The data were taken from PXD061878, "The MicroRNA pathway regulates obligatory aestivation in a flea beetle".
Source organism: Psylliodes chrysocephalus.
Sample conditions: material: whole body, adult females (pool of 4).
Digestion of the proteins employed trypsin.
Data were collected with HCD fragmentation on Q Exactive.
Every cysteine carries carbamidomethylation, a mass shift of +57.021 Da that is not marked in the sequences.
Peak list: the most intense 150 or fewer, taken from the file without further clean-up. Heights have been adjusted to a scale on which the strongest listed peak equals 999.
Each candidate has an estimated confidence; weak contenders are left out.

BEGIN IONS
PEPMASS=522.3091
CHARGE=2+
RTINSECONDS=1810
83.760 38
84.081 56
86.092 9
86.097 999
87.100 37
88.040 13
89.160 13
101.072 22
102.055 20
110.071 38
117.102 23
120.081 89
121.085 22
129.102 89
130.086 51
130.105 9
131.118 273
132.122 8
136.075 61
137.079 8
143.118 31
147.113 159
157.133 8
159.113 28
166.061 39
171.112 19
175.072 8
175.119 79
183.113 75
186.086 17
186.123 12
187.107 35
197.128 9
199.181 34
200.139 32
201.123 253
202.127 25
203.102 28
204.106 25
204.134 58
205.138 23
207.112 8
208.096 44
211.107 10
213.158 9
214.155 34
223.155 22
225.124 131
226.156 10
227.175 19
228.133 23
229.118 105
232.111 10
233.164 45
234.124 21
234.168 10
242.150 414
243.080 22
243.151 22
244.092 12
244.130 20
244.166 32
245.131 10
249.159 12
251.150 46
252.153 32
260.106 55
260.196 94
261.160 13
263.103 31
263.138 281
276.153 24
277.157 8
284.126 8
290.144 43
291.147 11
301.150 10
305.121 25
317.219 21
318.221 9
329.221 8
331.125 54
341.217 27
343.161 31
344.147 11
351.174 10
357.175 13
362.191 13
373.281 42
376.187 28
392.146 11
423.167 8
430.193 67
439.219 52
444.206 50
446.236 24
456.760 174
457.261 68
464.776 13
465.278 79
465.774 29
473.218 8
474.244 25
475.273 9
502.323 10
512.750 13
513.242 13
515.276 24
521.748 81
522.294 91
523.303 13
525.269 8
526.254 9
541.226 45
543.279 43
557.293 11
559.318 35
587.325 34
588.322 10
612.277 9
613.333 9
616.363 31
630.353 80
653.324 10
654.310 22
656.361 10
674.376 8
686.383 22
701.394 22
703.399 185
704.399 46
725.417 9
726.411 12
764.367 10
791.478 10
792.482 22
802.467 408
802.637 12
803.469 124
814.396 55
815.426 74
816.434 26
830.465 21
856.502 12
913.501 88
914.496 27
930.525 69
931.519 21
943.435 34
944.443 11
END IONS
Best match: IQVSNEILK (99%)
Modified residues: none | Formula: C46H82N12O15 | Calculated monoisotopic mass: 1042.6023 Da | Precursor mass error: +1.3 ppm | Explained intensity: 52% | Cleavages seen: 8 of 8 | Protein's organism: Psylliodes chrysocephalus | Residues the ladder does not order: none
Fragment annotation:
84.081  imm(K-NH3)
86.097  imm(L/I)
87.100  imm(L/I) isotope
101.072  imm(Q)
102.055  imm(E)
129.102  y1-H2O
130.086  y1-NH3
130.105  y1-H2O isotope
147.113  y1
159.113  int. VS-CO
187.107  int. VS
199.181  int. IL-CO
200.139  int. QV-CO
214.155  a2
225.124  b2-NH3
227.175  int. IL
228.133  int. QV
242.150  b2
243.151  b2 isotope
244.092  int. NE
260.196  y2
301.150  int. VSN
331.125  int. SNE
341.217  b3
357.175  int. NEI
373.281  y3
430.193  int. VSNE
444.206  int. SNEI
456.760  y8-H2O++
457.261  y8-H2O++ isotope
502.323  y4
525.269  b5-NH3
616.363  y5
653.324  b6-H2O
654.310  b6-NH3
703.399  y6
704.399  y6 isotope
802.467  y7
803.469  y7 isotope
913.501  y8-NH3
930.525  y8